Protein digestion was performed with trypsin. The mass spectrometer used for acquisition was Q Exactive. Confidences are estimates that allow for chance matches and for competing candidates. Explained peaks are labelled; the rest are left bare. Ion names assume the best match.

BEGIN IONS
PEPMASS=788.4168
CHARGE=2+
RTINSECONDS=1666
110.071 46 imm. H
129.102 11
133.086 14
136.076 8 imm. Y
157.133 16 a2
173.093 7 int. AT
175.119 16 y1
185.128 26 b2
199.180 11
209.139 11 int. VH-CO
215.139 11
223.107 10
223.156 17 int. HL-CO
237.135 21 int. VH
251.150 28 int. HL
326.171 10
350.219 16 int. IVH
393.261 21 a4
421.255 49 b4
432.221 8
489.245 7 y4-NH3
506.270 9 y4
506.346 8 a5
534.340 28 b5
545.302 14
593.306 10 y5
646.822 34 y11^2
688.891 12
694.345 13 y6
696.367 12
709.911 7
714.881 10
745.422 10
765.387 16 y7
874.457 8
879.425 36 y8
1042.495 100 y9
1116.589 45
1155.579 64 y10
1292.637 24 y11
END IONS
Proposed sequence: AIVHLYNATSPSFR
Match probability: 99%
Mods: none; Calculated mass: 1574.8205 Da; Mass error: -0.9 ppm; Share of listed intensity explained: 76%; Bonds covered: 10 of 13; Observed mass: 1574.819 Da; Residues the ladder does not order: A1-I2, P11-F13